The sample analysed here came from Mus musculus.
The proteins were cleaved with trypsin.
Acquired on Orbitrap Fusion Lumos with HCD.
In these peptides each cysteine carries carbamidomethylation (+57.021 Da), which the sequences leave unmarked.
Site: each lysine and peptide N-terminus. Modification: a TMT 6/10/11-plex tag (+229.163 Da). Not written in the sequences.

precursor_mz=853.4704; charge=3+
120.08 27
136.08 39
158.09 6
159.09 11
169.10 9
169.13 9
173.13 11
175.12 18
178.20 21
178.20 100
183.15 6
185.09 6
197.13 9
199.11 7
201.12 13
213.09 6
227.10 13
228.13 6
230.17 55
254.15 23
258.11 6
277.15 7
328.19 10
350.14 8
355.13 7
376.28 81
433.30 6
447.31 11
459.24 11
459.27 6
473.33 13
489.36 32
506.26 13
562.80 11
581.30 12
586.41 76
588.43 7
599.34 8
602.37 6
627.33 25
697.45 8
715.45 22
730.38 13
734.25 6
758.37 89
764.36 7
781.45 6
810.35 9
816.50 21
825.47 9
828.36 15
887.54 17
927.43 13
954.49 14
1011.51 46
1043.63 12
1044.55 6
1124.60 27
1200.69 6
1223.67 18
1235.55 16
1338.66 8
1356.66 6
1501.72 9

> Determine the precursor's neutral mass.
2557.389 Da, found by subtracting 1.00728 from the m/z and multiplying the difference by 3.

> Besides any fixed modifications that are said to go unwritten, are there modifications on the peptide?
Modifications to report: none.

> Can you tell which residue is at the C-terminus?
Lysine, i.e. K.

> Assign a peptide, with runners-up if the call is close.
1. DNPAMPVGLVYEGVATEPLK - very high, 99%

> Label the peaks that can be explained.
136.08 [Y immonium] | 169.10 [int PA] | 169.13 [int PV-CO] | 197.13 [int PV] | 199.11 [int EP-CO] | 227.10 [int EP] | 228.13 [int GVA] | 230.17 [intact tag] | 254.15 [int PVG] | 350.14 [int YEG] | 376.28 [y1] | 459.24 [b2] | 489.36 [y2] | 586.41 [y3] | 599.34 [a4] | 627.33 [b4] | 697.45 [y4-H2O] | 715.45 [y4] | 730.38 [a5] | 758.37 [b5] | 816.50 [y5] | 887.54 [y6] | 954.49 [b7] | 1011.51 [b8] | 1043.63 [y8] | 1124.60 [b9] | 1223.67 [b10]

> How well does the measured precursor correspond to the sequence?
Against the calculated m/z of 853.4695, the error is +1.0 ppm.

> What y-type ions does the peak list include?
y1, y2, y3, y4, y5, y6 and y8.

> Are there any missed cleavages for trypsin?
No missed cleavages.